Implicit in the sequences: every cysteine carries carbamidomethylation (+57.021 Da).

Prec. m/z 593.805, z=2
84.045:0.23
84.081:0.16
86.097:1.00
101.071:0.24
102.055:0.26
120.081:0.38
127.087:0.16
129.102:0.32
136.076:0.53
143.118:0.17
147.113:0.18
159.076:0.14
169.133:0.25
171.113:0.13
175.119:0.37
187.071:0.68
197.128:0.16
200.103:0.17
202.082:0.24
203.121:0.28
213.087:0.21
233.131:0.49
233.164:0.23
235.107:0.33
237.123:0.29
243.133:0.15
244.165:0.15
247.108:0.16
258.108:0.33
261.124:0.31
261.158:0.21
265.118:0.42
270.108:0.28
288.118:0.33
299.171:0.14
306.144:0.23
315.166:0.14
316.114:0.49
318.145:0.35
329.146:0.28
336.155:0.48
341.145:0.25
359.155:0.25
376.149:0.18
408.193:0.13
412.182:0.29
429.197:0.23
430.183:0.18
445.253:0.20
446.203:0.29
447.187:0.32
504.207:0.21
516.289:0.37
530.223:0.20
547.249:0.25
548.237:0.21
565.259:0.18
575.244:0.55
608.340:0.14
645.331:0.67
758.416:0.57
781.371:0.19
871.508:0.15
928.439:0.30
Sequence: ADELLQ(deam)AAAQR [99%]
PTMs: deamidation on Q6
Bond coverage: 7 of 10
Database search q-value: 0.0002
Precursor neutral mass: 1185.595 Da
Stretches of unproven order: A1-D2, A8-Q10
Ion assignments:
mz,ion
84.045,E-H2O immonium
86.097,L/I immonium
101.071,Q immonium
102.055,E immonium
159.076,a(2)
175.119,y(1)
187.071,b(2)
288.118,a(3)
316.114,b(3)
429.197,b(4)
445.253,y(4)
516.289,y(5)
645.331,y(6)
758.416,y(7)
871.508,y(8)

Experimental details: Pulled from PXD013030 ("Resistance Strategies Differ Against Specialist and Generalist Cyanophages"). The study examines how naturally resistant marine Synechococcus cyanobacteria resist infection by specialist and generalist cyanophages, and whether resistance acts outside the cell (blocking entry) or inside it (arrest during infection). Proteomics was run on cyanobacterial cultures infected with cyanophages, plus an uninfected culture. Recorded for this sample: organism: Synechococcus; treatment: uninfected. The enzyme used for digestion was trypsin. The mass spectrometer used was Q Exactive, with HCD as the fragmentation method.